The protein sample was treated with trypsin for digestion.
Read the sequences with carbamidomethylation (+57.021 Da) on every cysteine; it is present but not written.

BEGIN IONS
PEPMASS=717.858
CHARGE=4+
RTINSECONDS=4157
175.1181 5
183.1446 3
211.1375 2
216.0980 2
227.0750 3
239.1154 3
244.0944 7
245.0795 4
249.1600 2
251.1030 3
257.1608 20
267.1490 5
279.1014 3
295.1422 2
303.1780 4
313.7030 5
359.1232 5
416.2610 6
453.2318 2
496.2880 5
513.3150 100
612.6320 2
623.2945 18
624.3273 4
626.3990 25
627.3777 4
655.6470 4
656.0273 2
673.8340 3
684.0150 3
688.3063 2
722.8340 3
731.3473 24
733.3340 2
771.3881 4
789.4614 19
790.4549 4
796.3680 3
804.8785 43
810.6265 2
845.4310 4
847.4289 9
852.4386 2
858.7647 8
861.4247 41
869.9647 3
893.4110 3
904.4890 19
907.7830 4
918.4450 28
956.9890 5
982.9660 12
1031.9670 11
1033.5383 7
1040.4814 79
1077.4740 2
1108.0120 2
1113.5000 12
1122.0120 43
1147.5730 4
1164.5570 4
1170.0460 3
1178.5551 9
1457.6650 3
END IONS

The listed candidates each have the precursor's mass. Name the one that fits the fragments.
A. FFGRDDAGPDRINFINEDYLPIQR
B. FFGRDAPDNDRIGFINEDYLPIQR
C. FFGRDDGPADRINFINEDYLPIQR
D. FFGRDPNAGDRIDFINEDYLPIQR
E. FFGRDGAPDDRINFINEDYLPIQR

The peptide is FFGRDPNAGDRIDFINEDYLPIQR (D). Matching the b and y ions to the spectrum gives 25 for A, 25 for B, 25 for C, 27 for D and 25 for E.

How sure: confident
Labelled peaks:
* 175.1181 = y1
* 303.1780 = y2
* 416.2610 = y3
* 513.3150 = y4
* 257.1608 = y4++
* 626.3990 = y5
* 313.7030 = y5++
* 789.4614 = y6
* 904.4890 = y7
* 1033.5383 = y8
* 1147.5730 = y9
* 858.7647 = y22+++
* 907.7830 = y23+++
* 295.1422 = b2
* 623.2945 = b5
* 1077.4740 = b10
* 673.8340 = b12++
* 731.3473 = b13++
* 804.8785 = b14++
* 861.4247 = b15++
* 918.4450 = b16++
* 612.6320 = b16+++
* 982.9660 = b17++
* 655.6470 = b17+++
* 1040.4814 = b18++
* 1122.0120 = b19++
* 1178.5551 = b20++
* 496.2880 = y4-NH3
* 722.8340 = b13-NH3++
* 796.3680 = b14-NH3++
* 1031.9670 = b18-NH3++
* 1113.5000 = b19-NH3++
* 1170.0460 = b20-NH3++
* 267.1490 = a2
* 216.0980 = internal NE-CO
* 244.0944 = internal NE